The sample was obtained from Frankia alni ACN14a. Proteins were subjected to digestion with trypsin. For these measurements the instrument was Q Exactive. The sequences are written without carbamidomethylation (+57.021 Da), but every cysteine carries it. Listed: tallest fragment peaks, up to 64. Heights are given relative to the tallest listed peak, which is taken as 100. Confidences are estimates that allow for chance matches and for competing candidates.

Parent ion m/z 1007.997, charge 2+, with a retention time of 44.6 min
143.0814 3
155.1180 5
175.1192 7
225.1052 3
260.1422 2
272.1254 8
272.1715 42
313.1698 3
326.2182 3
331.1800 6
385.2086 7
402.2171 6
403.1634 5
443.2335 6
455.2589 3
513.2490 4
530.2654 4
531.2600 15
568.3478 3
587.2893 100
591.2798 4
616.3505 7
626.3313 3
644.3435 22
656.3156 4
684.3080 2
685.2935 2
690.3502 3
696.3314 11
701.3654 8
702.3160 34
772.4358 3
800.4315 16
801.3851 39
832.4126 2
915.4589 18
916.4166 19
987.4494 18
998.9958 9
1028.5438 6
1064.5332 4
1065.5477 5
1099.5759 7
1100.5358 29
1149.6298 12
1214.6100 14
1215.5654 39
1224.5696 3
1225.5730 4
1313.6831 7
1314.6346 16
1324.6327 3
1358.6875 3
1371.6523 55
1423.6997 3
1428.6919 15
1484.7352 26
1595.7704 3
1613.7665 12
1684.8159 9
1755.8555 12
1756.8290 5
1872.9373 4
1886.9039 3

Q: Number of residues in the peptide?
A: It has 21 residues.

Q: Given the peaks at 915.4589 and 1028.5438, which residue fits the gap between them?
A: The gap comes to 113.0849. The residue that fits is leucine or isoleucine (L/I), residue mass 113.0841.

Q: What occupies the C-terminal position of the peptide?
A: Arginine (R).

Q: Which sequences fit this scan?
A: KMAAELGVDLADVN[+0.9840]GSGPGGR (prob. 0.99)

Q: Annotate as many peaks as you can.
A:
143.0814 → internal-AA
175.1192 → y1
260.1422 → b2
272.1254 → internal-AAE
313.1698 → b3-H2O
331.1800 → b3
385.2086 → internal-AAEL
402.2171 → b4
403.1634 → internal-MAAE
443.2335 → y5
513.2490 → b5-H2O
530.2654 → y6
531.2600 → b5
587.2893 → y7
616.3505 → a6
626.3313 → b6-H2O
644.3435 → b6
684.3080 → y8-H2O
685.2935 → y8-NH3
701.3654 → b7
702.3160 → y8
772.4358 → a8
800.4315 → b8
801.3851 → y9
915.4589 → b9
916.4166 → y10
987.4494 → y11
998.9958 → p-H2O++
1028.5438 → b10
1099.5759 → b11
1100.5358 → y12
1214.6100 → b12
1215.5654 → y13
1313.6831 → b13
1314.6346 → y14
1371.6523 → y15
1428.6919 → b14
1484.7352 → y16
1595.7704 → y17-H2O
1613.7665 → y17
1684.8159 → y18
1755.8555 → y19
1886.9039 → y20

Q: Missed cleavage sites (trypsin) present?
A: Number missed: 1, directly after K1.

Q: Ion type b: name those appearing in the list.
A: b2, b3, b4, b5, b6, b7, b8, b9, b10, b11, b12, b13 and b14.

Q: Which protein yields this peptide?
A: Dihydrolipoamide acetyltransferase component of pyruvate dehydrogenase complex (sucB, Q0RFF3), residues 180 to 200.